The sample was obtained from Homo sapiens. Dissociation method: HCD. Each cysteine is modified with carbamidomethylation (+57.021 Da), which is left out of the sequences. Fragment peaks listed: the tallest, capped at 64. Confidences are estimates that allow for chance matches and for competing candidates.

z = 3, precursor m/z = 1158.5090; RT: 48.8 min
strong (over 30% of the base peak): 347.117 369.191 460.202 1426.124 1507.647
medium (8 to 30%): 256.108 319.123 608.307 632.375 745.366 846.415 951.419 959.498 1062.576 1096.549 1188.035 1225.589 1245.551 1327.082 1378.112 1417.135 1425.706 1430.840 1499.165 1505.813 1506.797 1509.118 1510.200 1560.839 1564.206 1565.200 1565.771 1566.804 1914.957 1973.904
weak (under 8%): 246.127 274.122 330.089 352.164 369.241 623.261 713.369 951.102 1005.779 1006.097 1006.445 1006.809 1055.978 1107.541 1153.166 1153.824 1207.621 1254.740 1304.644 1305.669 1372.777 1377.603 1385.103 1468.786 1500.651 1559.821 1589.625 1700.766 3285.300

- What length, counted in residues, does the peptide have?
  The peptide is 27 residues long.

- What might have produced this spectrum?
  WCIYPTYDYTHCLCDSIEHITHSLCTK
Conf.: secure

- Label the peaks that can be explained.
  int. CI-28 246.127 | int. CI 274.122 | a2 319.123 | b2 347.117 | b3 460.202 | y5 608.307 | b4 623.261 | y12(2+) 713.369 | y6 745.366 | y7 846.415 | y8 959.498 | y17(2+) 1055.978 | y9 1096.549 | y19(2+) 1188.035 | y10 1225.589 | y20(2+) 1245.551 | y21(2+) 1327.082 | y22(2+) 1377.603 | y22(2+) iso1 1378.112 | y23-18(2+) 1417.135 | y12 1425.706 | y23(2+) 1426.124 | y24-17(2+) 1499.165 | b11 1500.651 | y24(2+) 1507.647 | y25(2+) 1564.206 | y14 1700.766 | y16 1973.904

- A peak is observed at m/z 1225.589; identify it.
  The ion y10 gives the peak at m/z 1225.589; it corresponds to the last 10 residues (EHITHSLCTK), charge 1+.